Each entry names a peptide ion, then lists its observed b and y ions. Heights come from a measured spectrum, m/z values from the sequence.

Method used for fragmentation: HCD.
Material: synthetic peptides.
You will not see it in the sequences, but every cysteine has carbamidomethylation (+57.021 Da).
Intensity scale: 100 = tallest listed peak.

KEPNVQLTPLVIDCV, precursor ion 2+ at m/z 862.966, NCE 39
118.0863=4 = y1
258.1448=11 = b2
278.1169=100 = y2
355.1976=2 = b3
393.1439=18 = y3
405.2294=3 = b7(2+)
455.7533=10 = b8(2+)
469.2405=6 = b4
504.2797=9 = b9(2+)
506.2279=4 = y4
560.8217=2 = b10(2+)
568.3090=20 = b5
696.3675=15 = b6
809.4516=16 = b7
815.4332=3 = y7
910.4993=33 = b8
1120.6361=25 = b10
1219.7045=12 = b11

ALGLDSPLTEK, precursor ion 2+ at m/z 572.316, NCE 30
147.1128=9 = y1
185.1284=55 = b2
242.1499=42 = b3
276.1554=3 = y2
355.2340=7 = b4
377.2031=9 = y3
451.7451=3 = y8(2+)
470.2609=3 = b5
480.2558=2 = y9(2+)
490.2871=1 = y4
536.7979=9 = y10(2+)
557.2930=2 = b6
587.3399=18 = y5
674.3719=24 = y6
789.3989=55 = y7
902.4829=10 = y8
959.5044=100 = y9
1072.5885=1 = y10

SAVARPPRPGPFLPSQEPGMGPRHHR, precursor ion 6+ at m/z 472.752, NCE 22
159.0764=6 = b2
175.1190=4 = y1
258.1448=1 = b3
348.8471=25 = y9(3+)
351.6990=2 = y5(2+)
380.2097=6 = y6(2+)
411.8999=4 = b12(3+)
445.7299=5 = y7(2+)
449.2368=2 = y3
449.5946=4 = b13(3+)
463.5582=3 = y12(3+)
474.2407=14 = y8(2+)
495.2856=14 = b10(2+)
495.9091=73 = y13(3+)
510.9562=5 = b15(3+)
522.7670=100 = y9(2+)
587.2883=15 = y10(2+)
617.3462=100 = b12(2+)
651.3176=11 = y11(2+)
673.8882=61 = b13(2+)
694.8337=16 = y12(2+)
743.3600=2 = y13(2+)
765.9306=6 = b15(2+)
829.9599=2 = b16(2+)